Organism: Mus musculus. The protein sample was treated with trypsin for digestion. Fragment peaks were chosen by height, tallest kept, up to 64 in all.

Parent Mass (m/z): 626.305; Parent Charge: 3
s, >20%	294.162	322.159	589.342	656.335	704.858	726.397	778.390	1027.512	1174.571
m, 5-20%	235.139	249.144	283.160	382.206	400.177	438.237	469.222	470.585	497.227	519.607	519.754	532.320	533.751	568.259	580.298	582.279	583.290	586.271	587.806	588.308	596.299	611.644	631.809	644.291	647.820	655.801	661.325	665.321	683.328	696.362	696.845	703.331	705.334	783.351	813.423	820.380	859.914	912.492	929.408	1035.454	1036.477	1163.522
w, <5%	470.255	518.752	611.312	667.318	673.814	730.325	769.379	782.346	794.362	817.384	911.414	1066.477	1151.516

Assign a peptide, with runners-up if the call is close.
[Carbamidomethyl]-TYFPHFDVSHGSAQVK
Chance of being right: 0.85
Other contenders: none

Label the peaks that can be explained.
587.806 y11 2+; 588.308 y11 2+ isotope; 647.820 y12-NH3 2+; 656.335 y12 2+; 703.331 b5; 704.858 y13 2+; 726.397 y7; 769.379 y14-H2O 2+; 778.390 y14 2+; 813.423 y8; 859.914 y15 2+; 912.492 y9; 1027.512 y10; 1151.516 b9; 1174.571 y11

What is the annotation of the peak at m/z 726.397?
m/z 726.397 is assigned as y7, that is, the last 7 residues (HGSAQVK), charge 1+.